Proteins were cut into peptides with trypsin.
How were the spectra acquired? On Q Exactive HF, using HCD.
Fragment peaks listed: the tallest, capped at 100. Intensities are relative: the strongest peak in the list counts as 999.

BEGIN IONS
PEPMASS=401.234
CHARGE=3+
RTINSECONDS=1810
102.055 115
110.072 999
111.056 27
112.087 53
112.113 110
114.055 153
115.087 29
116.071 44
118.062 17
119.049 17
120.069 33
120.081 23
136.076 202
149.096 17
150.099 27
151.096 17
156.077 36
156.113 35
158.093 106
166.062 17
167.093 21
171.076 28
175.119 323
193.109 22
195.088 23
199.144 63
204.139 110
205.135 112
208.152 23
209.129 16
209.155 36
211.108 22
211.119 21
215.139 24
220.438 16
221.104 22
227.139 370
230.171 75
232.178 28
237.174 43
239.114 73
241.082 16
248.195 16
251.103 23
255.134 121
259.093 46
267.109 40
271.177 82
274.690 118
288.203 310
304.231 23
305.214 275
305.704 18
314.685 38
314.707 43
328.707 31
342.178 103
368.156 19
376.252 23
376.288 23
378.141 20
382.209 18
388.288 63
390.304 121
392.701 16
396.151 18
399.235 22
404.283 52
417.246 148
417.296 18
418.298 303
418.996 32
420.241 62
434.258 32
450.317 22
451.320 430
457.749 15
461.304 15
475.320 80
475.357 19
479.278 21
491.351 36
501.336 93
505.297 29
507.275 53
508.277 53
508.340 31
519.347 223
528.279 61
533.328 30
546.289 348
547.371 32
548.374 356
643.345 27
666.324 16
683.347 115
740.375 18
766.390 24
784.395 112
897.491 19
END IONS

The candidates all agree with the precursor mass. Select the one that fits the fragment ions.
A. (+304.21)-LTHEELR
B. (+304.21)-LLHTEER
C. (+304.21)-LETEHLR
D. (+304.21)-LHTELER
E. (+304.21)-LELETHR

Select A ((+304.21)-LTHEELR). Compare the matched b and y ions: 13 for A, 4 for B, 6 for C, 8 for D and 4 for E.

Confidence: 0.99
Labelled peaks:
imm(H) 110.072
y(4)+ 546.289
y(1)+ 175.119
y(2)+ 288.203
b(1)+ 418.298
intact tag 305.214
b(2)+ 519.347
y(3)+ 417.246
a(1)+ 390.304
y(5)+ 683.347
imm(E) 102.055
y(6)+ 784.395
y(1)-NH3+ 158.093
y(5)++ 342.178
b(2)-H2O+ 501.336
y(2)-NH3+ 271.177
internal TH 239.114
y(4)-H2O+ 528.279
imm(R-NH3) 112.087
internal EE 259.093
internal HE 267.109
a(2)+ 491.351
b(3)++ 328.707
y(6)-H2O+ 766.390
y(3)-H2O+ 399.235
internal TH-H2O 221.104
internal TH-CO 211.119
internal HEE-H2O 378.141
internal THE 368.156
internal HEE 396.151
y(3)++ 209.129
y(6)++ 392.701
internal EE-H2O 241.082
y(5)-NH3+ 666.324
b(5)++ 457.749